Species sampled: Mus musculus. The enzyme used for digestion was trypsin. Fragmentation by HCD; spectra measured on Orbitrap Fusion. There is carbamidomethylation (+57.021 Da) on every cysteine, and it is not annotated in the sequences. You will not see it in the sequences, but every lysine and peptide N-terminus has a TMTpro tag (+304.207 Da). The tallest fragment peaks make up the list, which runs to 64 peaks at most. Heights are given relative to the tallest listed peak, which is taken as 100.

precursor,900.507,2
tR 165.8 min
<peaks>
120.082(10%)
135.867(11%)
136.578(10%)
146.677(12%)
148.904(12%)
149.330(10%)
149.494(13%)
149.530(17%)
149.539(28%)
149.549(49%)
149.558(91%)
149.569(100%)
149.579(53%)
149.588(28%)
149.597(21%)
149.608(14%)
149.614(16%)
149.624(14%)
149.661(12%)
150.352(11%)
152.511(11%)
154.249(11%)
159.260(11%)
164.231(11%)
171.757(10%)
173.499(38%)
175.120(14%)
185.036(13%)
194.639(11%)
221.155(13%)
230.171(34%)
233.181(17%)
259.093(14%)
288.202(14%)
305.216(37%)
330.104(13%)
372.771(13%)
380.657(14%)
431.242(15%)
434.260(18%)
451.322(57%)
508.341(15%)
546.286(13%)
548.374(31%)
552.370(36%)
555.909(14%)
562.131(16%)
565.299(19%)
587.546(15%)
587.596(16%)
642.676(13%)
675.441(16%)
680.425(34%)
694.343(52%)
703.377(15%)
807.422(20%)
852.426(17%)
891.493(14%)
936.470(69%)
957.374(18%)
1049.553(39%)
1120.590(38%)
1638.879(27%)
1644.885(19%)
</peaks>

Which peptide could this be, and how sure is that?
EMELELAQTK, probability 99%

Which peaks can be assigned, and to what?
b5 936.47
y1 451.32
b3 694.34
b6 1049.55
b7 1120.59
intact tag 305.22
y2 552.37
y3 680.43
b4 807.42
b2 565.30
b1 434.26

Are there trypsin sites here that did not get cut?
No missed cleavages.

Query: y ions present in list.
y1, y2 and y3.

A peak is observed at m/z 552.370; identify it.
Peak at m/z 552.370, assigned y2: the last 2 residues (TK), charge 1+.